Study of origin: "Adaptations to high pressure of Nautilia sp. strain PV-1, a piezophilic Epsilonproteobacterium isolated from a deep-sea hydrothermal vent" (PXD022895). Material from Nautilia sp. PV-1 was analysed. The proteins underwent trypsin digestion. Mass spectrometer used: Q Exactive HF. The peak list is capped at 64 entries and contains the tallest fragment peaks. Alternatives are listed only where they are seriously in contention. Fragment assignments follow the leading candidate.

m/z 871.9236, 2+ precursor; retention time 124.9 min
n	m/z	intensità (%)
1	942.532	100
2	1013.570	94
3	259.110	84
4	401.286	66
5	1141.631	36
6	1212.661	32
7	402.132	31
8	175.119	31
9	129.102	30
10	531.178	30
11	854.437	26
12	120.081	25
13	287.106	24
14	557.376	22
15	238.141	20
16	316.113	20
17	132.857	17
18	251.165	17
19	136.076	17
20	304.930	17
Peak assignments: y1 +R 175.119, y3 +LL 401.286, y5 +GV 557.376, y9 942.532, y10 +A 1013.570, y11 +Q 1141.631, y12 +A 1212.661, b2 +(+26.02)-EM 287.106, b3 +D 402.132, b4 +E 531.178, a2 259.110, internal DEA 316.113
ID: (+26.02)-EMDEAQAGDNVGVLLR
Probability correct: 90%
Other contenders: none close
Calculated mass: 1741.8305 Da; Error: +1.2 ppm; Bonds covered: 9 of 15; From protein: Elongation factor Tu (tuf, B9L7I8)